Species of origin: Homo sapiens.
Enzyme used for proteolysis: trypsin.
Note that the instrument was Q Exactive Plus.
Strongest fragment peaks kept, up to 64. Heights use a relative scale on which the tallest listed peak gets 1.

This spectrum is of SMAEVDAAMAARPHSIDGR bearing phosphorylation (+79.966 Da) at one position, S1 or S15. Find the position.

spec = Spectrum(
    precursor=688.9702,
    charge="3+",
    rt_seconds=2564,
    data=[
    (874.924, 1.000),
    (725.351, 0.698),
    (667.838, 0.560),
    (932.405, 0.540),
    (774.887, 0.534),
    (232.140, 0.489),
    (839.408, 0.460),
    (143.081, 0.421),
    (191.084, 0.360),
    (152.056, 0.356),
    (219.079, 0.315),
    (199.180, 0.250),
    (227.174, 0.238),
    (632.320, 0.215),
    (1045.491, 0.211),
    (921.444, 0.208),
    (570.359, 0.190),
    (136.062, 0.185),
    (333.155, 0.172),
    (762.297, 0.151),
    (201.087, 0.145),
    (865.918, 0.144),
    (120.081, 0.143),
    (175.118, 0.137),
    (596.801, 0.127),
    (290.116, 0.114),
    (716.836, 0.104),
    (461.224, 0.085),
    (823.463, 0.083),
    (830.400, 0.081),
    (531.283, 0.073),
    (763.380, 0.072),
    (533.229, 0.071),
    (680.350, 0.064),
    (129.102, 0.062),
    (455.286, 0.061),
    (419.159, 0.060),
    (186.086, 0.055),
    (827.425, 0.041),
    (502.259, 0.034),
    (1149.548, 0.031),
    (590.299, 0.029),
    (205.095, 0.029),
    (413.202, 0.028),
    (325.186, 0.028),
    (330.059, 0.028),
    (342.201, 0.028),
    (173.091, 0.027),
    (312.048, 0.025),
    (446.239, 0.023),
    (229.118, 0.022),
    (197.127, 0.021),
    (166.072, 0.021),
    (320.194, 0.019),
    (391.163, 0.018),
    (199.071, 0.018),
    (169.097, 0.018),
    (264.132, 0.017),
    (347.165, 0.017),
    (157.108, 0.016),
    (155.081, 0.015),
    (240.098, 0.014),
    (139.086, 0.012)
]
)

Position of the modification: S15. Written out: SMAEVDAAMAARPHS[Phospho]IDGR. b2 at 219.079, b3 at 290.116 and b4 at 419.159 will fit S15 but will not fit S1.

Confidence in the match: secure, 99%
Assigned peaks:
m/z 175.12: y1
m/z 232.14: y2
m/z 347.17: y3
m/z 219.08: b2
m/z 290.12: b3
m/z 419.16: b4
m/z 157.11: y1-H2O
m/z 763.38: y7-H3PO4
m/z 531.28: y10-H3PO4^2
m/z 596.80: y11-H3PO4^2
m/z 632.32: y12-H3PO4^2
m/z 667.84: y13-H3PO4^2
m/z 725.35: y14-H3PO4^2
m/z 774.89: y15-H3PO4^2
m/z 839.41: y16-H3PO4^2
m/z 874.92: y17-H3PO4^2
m/z 191.08: a2
m/z 391.16: a4
m/z 143.08: AA internal
m/z 173.09: AE-CO internal
m/z 201.09: AE internal
m/z 229.12: EV internal